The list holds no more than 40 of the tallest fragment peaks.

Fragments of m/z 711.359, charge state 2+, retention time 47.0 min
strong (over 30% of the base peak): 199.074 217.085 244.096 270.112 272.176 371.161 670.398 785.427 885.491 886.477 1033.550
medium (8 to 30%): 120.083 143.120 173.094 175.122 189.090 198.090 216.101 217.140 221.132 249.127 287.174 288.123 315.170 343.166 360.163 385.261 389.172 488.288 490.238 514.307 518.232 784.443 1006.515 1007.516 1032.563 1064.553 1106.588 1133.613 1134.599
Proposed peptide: DTATFTN[+0.9840]GVEIPR
Posterior probability: 98%
Alternatives: -
Monoisotopic mass: 1420.6834 Da; Share of listed intensity explained: 71%; Bond coverage: 10 of 12
Fragment matches: 175.122 y1, 272.176 y2, 385.261 y3, 514.307 y4, 670.398 y6, 785.427 y7, 886.477 y8, 1033.550 y9, 1134.599 y10, 217.085 b2, 288.123 b3, 389.172 b4, 199.074 b2-18, 270.112 b3-18, 371.161 b4-18, 518.232 b5-18, 189.090 a2, 173.094 int. TA, 221.132 int. TF-28, 249.127 int. TF, 120.083 imm. F

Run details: Sample conditions: material: bacterial cells; medium: meat simulation medium; time: exponential growth phase. Enzyme: trypsin. Instrument = Q Exactive HF-X; fragmentation = HCD.